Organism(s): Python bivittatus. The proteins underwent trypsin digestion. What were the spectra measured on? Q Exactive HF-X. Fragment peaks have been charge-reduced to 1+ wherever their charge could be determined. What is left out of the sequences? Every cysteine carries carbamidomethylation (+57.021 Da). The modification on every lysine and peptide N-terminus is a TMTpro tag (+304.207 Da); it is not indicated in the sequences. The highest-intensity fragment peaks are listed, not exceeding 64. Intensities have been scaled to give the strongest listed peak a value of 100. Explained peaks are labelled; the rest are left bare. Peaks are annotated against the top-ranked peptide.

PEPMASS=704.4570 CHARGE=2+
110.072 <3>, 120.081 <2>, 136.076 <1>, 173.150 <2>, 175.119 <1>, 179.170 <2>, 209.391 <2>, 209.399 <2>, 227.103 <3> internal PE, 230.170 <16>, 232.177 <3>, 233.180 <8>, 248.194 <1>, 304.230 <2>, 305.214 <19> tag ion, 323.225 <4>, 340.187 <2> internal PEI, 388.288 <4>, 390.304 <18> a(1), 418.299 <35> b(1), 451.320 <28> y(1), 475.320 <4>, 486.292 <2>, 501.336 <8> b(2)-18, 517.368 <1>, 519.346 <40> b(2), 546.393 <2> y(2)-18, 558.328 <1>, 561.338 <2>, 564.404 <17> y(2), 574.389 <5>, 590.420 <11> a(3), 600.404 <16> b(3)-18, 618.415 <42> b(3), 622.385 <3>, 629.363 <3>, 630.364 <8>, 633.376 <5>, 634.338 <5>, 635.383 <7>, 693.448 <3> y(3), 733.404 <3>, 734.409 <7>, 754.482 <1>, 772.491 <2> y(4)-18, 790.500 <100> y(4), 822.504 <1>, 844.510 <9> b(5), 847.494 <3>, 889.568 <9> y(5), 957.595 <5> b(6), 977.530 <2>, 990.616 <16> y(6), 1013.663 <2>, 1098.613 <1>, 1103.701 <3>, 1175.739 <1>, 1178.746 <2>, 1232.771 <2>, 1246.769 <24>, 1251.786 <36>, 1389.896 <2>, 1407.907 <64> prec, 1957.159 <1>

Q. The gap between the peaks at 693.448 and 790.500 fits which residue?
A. Observed difference: 97.052. Matching residue: proline (P). Residue mass: 97.053.

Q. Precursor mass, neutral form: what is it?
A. The value is 1406.899 Da, the product of (m/z − 1.00728) and 2.

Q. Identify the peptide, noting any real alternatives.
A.
1. ITVPEIK (99%)

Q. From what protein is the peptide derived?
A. calcium/calmodulin-dependent protein kinase (CAMKK2, A0A9F5J648), residues 452 to 458; it is shared, with other genes numbering 1.

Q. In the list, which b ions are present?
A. b1, b2, b3, b5 and b6.

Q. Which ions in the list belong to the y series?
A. y1, y2, y3, y4, y5 and y6.

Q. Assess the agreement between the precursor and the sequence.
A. Theoretical m/z 704.4570; mass error 0.0 ppm.